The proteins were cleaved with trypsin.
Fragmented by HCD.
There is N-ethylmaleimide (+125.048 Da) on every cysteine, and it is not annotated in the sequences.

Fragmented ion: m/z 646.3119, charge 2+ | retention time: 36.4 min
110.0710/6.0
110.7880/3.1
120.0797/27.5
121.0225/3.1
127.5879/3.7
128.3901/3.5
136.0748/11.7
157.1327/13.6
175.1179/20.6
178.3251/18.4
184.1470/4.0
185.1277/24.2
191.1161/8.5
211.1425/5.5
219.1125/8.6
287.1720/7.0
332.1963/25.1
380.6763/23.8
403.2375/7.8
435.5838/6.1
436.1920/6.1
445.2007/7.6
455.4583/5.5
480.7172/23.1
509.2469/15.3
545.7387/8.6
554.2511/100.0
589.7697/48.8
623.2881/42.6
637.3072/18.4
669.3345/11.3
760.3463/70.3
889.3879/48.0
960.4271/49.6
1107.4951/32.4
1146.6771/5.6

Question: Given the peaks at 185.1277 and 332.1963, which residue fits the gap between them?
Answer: Peak-to-peak difference 147.0686; matches phenylalanine (F), residue mass 147.0684.

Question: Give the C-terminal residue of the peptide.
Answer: R, arginine.

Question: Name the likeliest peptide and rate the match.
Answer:
- LAFAEHNGNYR (99%)

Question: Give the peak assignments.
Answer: 175.1179 (y1) | 509.2469 (y4) | 623.2881 (y5) | 760.3463 (y6) | 380.6763 (y6(2+)) | 889.3879 (y7) | 445.2007 (y7(2+)) | 960.4271 (y8) | 480.7172 (y8(2+)) | 1107.4951 (y9) | 554.2511 (y9(2+)) | 589.7697 (y10(2+)) | 185.1277 (b2) | 332.1963 (b3) | 403.2375 (b4) | 669.3345 (b6) | 436.1920 (y7-H2O(2+)) | 545.7387 (y9-NH3(2+)) | 157.1327 (a2) | 637.3072 (precursor-H2O(2+)) | 191.1161 (int AF-CO) | 219.1125 (int AF) | 110.0710 (imm. H) | 120.0797 (imm. F) | 136.0748 (imm. Y)

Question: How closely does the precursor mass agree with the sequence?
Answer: m/z calculated: 646.3125. Resulting error: -1.0 ppm.

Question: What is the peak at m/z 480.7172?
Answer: It is y8(2+) at m/z 480.7172: the last 8 residues (AEHNGNYR), charge 2+.

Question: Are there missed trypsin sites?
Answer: None were missed.

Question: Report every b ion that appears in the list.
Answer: b2, b3, b4 and b6.